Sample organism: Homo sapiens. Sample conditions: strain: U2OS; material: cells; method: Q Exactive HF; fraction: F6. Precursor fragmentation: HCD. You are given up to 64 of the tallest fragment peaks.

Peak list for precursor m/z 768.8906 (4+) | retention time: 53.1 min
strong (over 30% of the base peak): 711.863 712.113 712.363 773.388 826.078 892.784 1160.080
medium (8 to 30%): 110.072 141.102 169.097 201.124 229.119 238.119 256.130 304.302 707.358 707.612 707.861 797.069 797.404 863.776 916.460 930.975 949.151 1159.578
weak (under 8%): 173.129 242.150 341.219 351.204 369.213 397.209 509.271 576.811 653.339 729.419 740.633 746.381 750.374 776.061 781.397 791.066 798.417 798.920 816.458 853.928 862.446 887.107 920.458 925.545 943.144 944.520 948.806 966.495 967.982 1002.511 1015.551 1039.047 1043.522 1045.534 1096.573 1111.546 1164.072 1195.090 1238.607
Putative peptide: DLPASLSAPMSAAHQLQAMHAQSAELQRL
Confidence: 99%
Other contenders: none
PTMs: none
Monoisotopic mass: 3071.5281 Da
Precursor mass error: +1.7 ppm
Share of listed intensity explained: 75%
Bonds covered: 17 of 28
Observed mass: 3071.533 Da
Order taken from the database: D1-L2, P9-M10, S11-A12, L16-M19, A24-L29
Fragment annotation:
y27^4 13C: 712.113
y27^4 13C2: 712.363
y27^4: 711.863
y21^3: 773.388
y23^3: 826.078
y21^2 13C: 1160.080
y25^3: 892.784
a2: 201.124
y22^3 13C: 797.404
y21^2: 1159.578
internal PAS: 256.130
y22^3: 797.069
y24^3: 863.776
imm(H): 110.072
y26^3: 916.460
y16^2: 930.975
b2: 229.119
internal PAS-H2O: 238.119
y14^2 13C: 798.920
a4: 369.213
y23^2: 1238.607
y27^3: 948.806
y9: 1015.551
y14^2: 798.417
y8: 944.520
y22^2: 1195.090
y19^2: 1045.534
y10^2: 576.811
y7: 816.458
y6: 729.419
y15-NH3^2: 853.928
b4: 397.209
y15^2: 862.446
y17^2: 966.495